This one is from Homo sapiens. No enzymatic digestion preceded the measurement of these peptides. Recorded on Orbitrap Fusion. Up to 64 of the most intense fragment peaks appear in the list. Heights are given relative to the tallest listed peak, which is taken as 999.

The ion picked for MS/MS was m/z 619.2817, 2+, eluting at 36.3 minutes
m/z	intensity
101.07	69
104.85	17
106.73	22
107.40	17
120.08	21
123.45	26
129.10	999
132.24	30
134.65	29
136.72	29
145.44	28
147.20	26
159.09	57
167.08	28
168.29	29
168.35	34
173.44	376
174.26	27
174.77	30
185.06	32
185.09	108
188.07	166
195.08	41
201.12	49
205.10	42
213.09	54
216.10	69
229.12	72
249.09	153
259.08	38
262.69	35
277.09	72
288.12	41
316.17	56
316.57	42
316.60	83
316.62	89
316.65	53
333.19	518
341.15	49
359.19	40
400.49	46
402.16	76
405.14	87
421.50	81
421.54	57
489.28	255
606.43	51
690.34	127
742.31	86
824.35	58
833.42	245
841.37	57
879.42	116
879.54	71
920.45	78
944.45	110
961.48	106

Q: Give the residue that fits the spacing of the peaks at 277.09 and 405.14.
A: The interval measures 128.05 and matches glutamine (Q), residue mass 128.06.

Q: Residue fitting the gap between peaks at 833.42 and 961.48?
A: The distance between the peaks is 128.06, which fits the residue mass of glutamine (Q), 128.06.

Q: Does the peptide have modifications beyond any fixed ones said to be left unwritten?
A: Yes, modified as follows: oxidation on M1.

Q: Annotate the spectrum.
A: 205.10 [y1], 333.19 [y2], 489.28 [y4], 833.42 [y7], 961.48 [y8], 277.09 [b2], 405.14 [b3], 316.17 [y2-NH3], 944.45 [y8-NH3], 213.09 [b2-CH4SO], 259.08 [b2-H2O], 341.15 [b3-CH4SO], 841.37 [b8-CH4SO], 249.09 [a2], 288.12 [internal TEG], 402.16 [internal NTEG], 101.07 [imm(Q)], 159.09 [imm(W)]

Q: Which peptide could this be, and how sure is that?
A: M[Oxidation]EQNTEGVKW (near certain, 99%)

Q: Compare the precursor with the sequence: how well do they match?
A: Since the calculated m/z is 619.2795, the error works out to +3.5 ppm.

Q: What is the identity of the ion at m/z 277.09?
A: It is b2 at m/z 277.09: the first 2 residues (ME), charge 1+.

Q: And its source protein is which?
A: Deoxyhypusine synthase (DHPS, P49366), residues 192 to 201.

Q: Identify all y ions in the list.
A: y1, y2, y4, y7 and y8.